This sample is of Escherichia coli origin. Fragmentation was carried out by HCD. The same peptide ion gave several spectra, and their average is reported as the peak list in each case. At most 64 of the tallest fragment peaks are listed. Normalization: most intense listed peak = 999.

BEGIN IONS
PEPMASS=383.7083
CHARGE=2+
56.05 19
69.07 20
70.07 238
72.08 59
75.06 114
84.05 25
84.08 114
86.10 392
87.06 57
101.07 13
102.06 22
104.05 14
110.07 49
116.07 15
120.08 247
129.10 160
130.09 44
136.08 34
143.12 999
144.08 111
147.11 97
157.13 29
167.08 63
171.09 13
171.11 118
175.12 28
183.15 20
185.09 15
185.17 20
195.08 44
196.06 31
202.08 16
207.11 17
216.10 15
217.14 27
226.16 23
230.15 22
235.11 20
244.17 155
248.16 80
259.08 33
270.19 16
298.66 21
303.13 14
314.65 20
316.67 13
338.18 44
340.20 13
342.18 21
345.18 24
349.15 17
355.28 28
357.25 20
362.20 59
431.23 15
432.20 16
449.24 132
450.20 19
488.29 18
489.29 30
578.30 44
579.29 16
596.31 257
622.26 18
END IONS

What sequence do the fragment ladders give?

The precursor m/z of 383.7083 at charge 2+ translates to a neutral mass of 765.402 Da.

y-ion series, C-terminus onward, starting at 19.018 (water plus a proton):
y1 147.11: +128.09 = K
y2 248.16: +101.05 = T
y3 362.20: +114.04 = N
y4 449.24: +87.04 = S
y5 596.31: +147.07 = F
Last y ion to whole peptide (MH+): 170.10 = a gap that may be A + V, or G + L/I (this step gives no order)

That gives {170.10}FSNTK; these steps do not settle the rest.

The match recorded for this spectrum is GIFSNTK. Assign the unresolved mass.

170.10 = GI (calculated 170.106)
Peptide mass: 765.402 Da (calculated).

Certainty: 99%
Peak labels: a(2) 143.12, imm(L/I) 86.10, y(5) 596.31, imm(F) 120.08, y(1)-H2O 129.10, y(4) 449.24, b(2) 171.11, imm(K-NH3) 84.08, y(1) 147.11, y(2) 248.16, y(3) 362.20, imm(N) 87.06, y(5)-H2O 578.30, y(1)-NH3 130.09, y(3)-NH3 345.18, y(2)-H2O 230.15, y(5)^2 298.66, internal-FS 235.11, internal-FSNT 450.20, internal-FSN 349.15, internal-FS-CO 207.11, internal-SN 202.08, y(5)-H2O+i 579.29, y(4)-H2O 431.23, internal-NT 216.10, internal-SNT 303.13